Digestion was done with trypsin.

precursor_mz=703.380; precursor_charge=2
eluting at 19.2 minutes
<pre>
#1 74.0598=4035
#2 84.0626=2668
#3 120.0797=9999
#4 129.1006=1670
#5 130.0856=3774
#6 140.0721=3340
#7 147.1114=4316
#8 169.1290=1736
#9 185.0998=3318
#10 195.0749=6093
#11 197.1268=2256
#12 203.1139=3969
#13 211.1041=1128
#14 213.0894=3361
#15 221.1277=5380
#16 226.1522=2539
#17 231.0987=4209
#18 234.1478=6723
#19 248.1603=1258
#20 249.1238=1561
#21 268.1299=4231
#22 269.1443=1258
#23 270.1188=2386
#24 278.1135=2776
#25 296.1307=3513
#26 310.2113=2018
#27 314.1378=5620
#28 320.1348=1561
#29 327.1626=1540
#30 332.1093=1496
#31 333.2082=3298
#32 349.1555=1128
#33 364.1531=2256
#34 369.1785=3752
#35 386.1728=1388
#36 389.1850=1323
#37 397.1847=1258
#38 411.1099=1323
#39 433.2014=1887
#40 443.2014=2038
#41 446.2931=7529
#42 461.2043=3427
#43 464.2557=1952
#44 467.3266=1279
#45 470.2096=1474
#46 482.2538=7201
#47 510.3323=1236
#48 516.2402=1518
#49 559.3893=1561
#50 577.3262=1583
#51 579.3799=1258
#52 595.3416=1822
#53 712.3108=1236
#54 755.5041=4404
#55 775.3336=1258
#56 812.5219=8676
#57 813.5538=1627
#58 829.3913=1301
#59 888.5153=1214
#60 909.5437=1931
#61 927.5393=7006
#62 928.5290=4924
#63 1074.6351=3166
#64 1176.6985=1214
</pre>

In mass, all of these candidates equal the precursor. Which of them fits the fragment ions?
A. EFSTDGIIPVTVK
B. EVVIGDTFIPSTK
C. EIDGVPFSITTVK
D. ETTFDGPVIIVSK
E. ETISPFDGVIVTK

Result: D, ETTFDGPVIIVSK. b and y ions matched in the spectrum: 3 for A, 2 for B, 1 for C, 10 for D and 4 for E.

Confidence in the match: 99%
Explained peaks: 120.0797 -> immonium F, 812.5219 -> y8, 446.2931 -> y4, 927.5393 -> y9, 234.1478 -> y2, 314.1378 -> b3-H2O, 221.1277 -> internal-TF-CO, 928.5290 -> y9 13C, 755.5041 -> y7, 147.1114 -> y1, 231.0987 -> b2, 74.0598 -> immonium T, 130.0856 -> y1-NH3, 369.1785 -> internal-DGPV, 461.2043 -> b4-H2O, 213.0894 -> b2-H2O, 333.2082 -> y3, 1074.6351 -> y10, 197.1268 -> internal-PV, 364.1531 -> internal-TFD, 310.2113 -> internal-PVI, 909.5437 -> y9-H2O, 129.1006 -> y1-H2O, 249.1238 -> internal-TF, 559.3893 -> y5, 829.3913 -> b8-H2O